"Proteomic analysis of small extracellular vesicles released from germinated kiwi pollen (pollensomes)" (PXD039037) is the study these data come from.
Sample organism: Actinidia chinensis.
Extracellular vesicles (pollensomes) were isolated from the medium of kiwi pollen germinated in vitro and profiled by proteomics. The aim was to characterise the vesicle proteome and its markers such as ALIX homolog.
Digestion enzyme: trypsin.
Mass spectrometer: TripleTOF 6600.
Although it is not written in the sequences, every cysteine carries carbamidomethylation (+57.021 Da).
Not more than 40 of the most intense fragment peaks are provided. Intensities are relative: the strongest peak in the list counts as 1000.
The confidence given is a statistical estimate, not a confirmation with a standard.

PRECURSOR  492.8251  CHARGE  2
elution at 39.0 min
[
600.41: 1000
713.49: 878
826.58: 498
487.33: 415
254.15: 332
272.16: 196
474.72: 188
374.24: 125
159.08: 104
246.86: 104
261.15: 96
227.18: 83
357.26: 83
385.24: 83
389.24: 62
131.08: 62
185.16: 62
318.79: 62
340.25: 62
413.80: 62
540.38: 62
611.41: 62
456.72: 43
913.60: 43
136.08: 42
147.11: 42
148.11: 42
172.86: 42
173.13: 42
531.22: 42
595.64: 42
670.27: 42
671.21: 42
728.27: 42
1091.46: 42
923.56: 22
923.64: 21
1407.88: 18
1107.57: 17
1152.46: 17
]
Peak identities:
131.08: a2
147.11: y1
159.08: b2
227.18: internal LL
254.15: b3-H2O
261.15: y2
272.16: b3
374.24: y3
385.24: b4
487.33: y4
600.41: y5
611.41: b6
713.49: y6
826.58: y7
913.60: y8
Best match: ASLLLLLNK (secure, 99%)
Calculated mass: 983.6379 Da; Explained intensity: 76%; Backbone bonds with an ion: 8 of 8; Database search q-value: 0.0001; Residues whose order the peaks leave open: none